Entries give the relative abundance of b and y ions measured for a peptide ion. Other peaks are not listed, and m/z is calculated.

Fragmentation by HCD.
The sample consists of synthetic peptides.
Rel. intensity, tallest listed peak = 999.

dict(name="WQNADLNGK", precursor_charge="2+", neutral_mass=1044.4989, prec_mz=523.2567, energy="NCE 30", moz=[147.113, 204.134, 315.145, 318.177, 429.188, 431.261, 546.288, 617.325, 731.368, 859.427], i=[93, 151, 267, 267, 46, 267, 163, 232, 999, 221], assignment=["y1", "y2", "b2", "y3", "b3", "y4", "y5", "y6", "y7", "y8"])

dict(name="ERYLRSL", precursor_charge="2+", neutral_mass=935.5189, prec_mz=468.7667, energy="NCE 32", moz=[132.102, 219.134, 286.151, 326.195, 359.703, 375.235, 403.219, 404.245, 449.214, 488.319, 562.298, 651.382], i=[180, 310, 140, 30, 480, 290, 569, 999, 80, 310, 210, 849], assignment=["y1", "y2", "b2", "y5^2", "b5^2", "y3", "b6^2", "y6^2", "b3", "y4", "b4", "y5"])

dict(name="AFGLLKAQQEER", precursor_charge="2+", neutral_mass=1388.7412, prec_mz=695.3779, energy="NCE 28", moz=[175.119, 219.113, 276.134, 304.162, 389.218, 433.204, 444.730, 501.272, 502.302, 557.814, 561.263, 586.325, 630.397, 659.859, 689.321, 701.434, 760.358, 829.493, 888.453, 1001.537, 1086.594, 1114.621, 1171.643, 1215.637], i=[100, 100, 480, 230, 430, 60, 130, 180, 210, 120, 130, 559, 40, 190, 250, 140, 999, 50, 929, 589, 80, 20, 170, 50], assignment=["y1", "b2", "b3", "y2", "b4", "y3", "y7^2", "y8^2", "b5", "y9^2", "y4", "y10^2", "b6", "y11^2", "y5", "b7", "y6", "b8", "y7", "y8", "b10", "y9", "y10", "b11"])

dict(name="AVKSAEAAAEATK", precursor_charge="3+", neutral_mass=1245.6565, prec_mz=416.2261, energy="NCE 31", moz=[147.113, 171.113, 248.160, 260.142, 293.663, 295.661, 299.208, 319.198, 329.182, 364.701, 386.240, 448.240, 457.277, 519.277, 538.783, 586.320, 588.317, 590.314, 657.357, 661.352, 728.394, 790.394, 861.431, 948.463], i=[290, 170, 350, 50, 80, 70, 20, 430, 70, 20, 40, 480, 110, 999, 180, 340, 40, 559, 300, 260, 70, 20, 20, 80], assignment=["y1", "b2", "y2", "y5^2", "b6^2", "y6^2", "b3", "y3", "b7^2", "b8^2", "b4", "y4", "b5", "y5", "y11^2", "b6", "y12^2", "y6", "b7", "y7", "b8", "y8", "y9", "y10"])

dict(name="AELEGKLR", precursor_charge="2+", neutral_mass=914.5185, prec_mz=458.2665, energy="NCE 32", moz=[175.119, 201.087, 237.163, 288.203, 301.685, 314.171, 358.227, 416.298, 422.748, 473.319, 602.362, 715.446, 844.489], i=[160, 779, 30, 70, 50, 100, 380, 60, 90, 869, 959, 999, 80], assignment=["y1", "b2", "y4^2", "y2", "y5^2", "b3", "y6^2", "y3", "y7^2", "y4", "y5", "y6", "y7"])

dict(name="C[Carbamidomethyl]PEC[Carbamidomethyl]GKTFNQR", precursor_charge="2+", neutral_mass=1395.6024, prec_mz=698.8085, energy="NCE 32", moz=[175.119, 258.091, 303.178, 387.133, 417.220, 505.745, 547.164, 564.289, 570.267, 618.793, 665.337, 732.280, 793.432, 850.453, 980.396, 1010.484, 1139.526, 1222.498, 1236.579], i=[220, 240, 90, 659, 190, 260, 150, 280, 260, 999, 639, 90, 150, 659, 30, 709, 430, 30, 70], assignment=["y1", "b2", "y2", "b3", "y3", "y8^2", "b4", "y4", "y9^2", "y10^2", "y5", "b6", "y6", "y7", "b8", "y8", "y9", "b10", "y10"])

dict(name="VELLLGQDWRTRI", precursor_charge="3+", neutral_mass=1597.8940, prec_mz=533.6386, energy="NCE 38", moz=[132.102, 229.118, 288.203, 342.202, 366.219, 389.251, 423.733, 455.286, 487.762, 516.273, 572.815, 629.357, 685.899, 731.431, 750.420, 1031.538], i=[40, 779, 30, 160, 420, 50, 20, 20, 20, 659, 859, 999, 659, 70, 270, 30], assignment=["y1", "b2", "y2", "b3", "y5^2", "y3", "y6^2", "b4", "y7^2", "y8^2", "y9^2", "y10^2", "y11^2", "y5", "y12^2", "y8"])

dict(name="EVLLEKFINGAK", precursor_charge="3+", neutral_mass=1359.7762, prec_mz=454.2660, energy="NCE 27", moz=[138.089, 147.113, 218.150, 229.118, 275.171, 325.187, 342.202, 453.756, 502.298, 510.298, 566.840, 616.374, 649.367, 777.462, 906.504, 1019.588], i=[10, 140, 30, 100, 90, 40, 20, 440, 210, 999, 779, 40, 440, 230, 140, 10], assignment=["y3^2", "y1", "y2", "b2", "y3", "y6^2", "b3", "y8^2", "y5", "y9^2", "y10^2", "y11^2", "y6", "y7", "y8", "y9"])

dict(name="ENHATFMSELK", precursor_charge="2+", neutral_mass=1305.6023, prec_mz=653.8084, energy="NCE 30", moz=[147.113, 244.093, 260.197, 381.152, 389.239, 452.189, 476.271, 532.266, 553.237, 589.287, 607.312, 700.305, 754.380, 831.345, 855.428, 918.377, 926.465, 1047.420, 1063.524, 1160.504], i=[539, 40, 659, 579, 40, 270, 260, 999, 100, 250, 170, 70, 300, 110, 889, 80, 979, 170, 210, 90], assignment=["y1", "b2", "y2", "b3", "y3", "b4", "y4", "y9^2", "b5", "y10^2", "y5", "b6", "y6", "b7", "y7", "b8", "y8", "b9", "y9", "b10"])

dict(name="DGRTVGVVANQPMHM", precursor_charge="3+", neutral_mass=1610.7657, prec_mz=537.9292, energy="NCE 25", moz=[150.058, 258.109, 287.117, 322.138, 343.185, 379.160, 392.719, 414.678, 418.158, 428.238, 464.212, 485.259, 515.211, 529.273, 549.289, 586.294, 643.269, 685.363, 757.312, 784.431, 828.349, 855.468, 927.418, 969.511, 1097.570], i=[50, 40, 120, 20, 120, 70, 220, 50, 30, 110, 50, 50, 549, 70, 130, 200, 60, 999, 340, 440, 310, 170, 50, 60, 20], assignment=["y1", "y4^2", "y2", "y5^2", "b7^2", "y6^2", "b8^2", "y7^2", "y3", "b9^2", "y8^2", "b10^2", "y4", "b5", "b11^2", "b6", "y5", "b7", "y6", "b8", "y7", "b9", "y8", "b10", "b11"])